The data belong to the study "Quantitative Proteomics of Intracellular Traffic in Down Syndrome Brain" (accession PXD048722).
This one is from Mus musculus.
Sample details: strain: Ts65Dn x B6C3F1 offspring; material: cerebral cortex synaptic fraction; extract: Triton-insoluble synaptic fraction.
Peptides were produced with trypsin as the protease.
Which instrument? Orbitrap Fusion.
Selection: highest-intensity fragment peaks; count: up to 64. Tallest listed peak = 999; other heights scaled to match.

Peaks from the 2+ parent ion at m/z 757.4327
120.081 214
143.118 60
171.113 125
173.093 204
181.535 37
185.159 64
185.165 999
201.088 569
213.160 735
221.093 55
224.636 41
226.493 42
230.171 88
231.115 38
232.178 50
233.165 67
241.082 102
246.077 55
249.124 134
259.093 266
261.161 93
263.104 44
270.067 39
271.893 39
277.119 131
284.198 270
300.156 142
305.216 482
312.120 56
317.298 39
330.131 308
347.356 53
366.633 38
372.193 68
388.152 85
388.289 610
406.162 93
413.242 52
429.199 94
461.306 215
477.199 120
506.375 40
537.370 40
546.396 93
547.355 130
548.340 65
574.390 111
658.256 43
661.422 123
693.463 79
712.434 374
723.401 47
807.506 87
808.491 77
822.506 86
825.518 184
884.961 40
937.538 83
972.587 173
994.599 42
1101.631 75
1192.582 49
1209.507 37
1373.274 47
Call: IVAEEFLK[+304.2071]NF
Probability correct: 0.99
Competing matches: none in contention
Chemical formula: C66[13C]7H113N13[15N]2O19 | Theoretical neutral mass: 1512.8513 Da | Precursor error: -0.3 ppm | Matched intensity: 53% | Bonds covered: 6 of 9 | Protein match: Actin-related protein 2/3 complex subunit 4 (Arpc4, P59999) | Residues: 159-168 | Measured neutral mass: 1512.851 Da | Order taken from the database: I1-V2, K8-F10
Peak annotations: 120.081 (imm. F); 185.165 (a2+); 213.160 (b2+); 263.104 (y2-NH3+); 284.198 (b3+); 300.156 (internal VAE); 305.216 (tag ion); 312.120 (internal AEE-H2O); 330.131 (internal AEE); 388.152 (internal EEF-H2O); 406.162 (internal EEF); 413.242 (b4+); 429.199 (internal VAEE); 477.199 (internal AEEF); 693.463 (internal FLK[+304.2071]); 712.434 (y3+); 807.506 (y4-H2O+); 808.491 (y4-NH3+); 822.506 (internal EFLK[+304.2071]); 825.518 (y4+); 972.587 (y5+); 1101.631 (y6+)